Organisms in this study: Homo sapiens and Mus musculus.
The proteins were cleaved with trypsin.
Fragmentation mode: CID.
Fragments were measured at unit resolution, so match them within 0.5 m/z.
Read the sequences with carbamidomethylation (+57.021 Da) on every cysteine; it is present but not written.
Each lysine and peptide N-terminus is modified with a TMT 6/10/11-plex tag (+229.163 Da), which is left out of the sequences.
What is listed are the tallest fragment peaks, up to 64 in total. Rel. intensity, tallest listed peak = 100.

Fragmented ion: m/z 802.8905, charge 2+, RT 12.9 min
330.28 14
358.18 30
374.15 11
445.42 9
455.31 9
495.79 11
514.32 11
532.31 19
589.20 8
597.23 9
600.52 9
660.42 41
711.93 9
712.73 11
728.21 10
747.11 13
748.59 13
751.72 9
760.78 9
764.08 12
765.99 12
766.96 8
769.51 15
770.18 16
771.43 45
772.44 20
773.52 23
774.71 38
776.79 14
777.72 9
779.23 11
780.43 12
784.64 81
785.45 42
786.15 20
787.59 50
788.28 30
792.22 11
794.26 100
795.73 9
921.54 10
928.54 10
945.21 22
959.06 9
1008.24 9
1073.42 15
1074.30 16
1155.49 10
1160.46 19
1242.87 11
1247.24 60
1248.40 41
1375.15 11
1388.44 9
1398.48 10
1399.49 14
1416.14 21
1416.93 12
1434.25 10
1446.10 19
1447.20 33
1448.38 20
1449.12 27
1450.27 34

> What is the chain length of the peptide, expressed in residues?
The peptide has 14 residues.

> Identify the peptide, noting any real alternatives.
QSSGASSSSFSSSR(me) (highly likely, 90%)

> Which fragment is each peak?
794.26: prec-H2O++
1247.24: y(13)
771.43: y(7)
660.42: b(5)
1248.40: y(13) 13C
358.18: b(1)
945.21: y(9)
772.44: y(7) 13C
1160.46: y(12)
532.31: b(3)
1073.42: y(11)
330.28: a(1)
1399.49: b(13)-NH3
747.11: b(6)
514.32: b(3)-H2O
1155.49: b(10)
1398.48: b(13)-H2O
921.54: b(8)
1008.24: b(9)
597.23: y(5)
445.42: b(2)
589.20: b(4)

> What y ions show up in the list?
y5, y7, y9, y11, y12 and y13.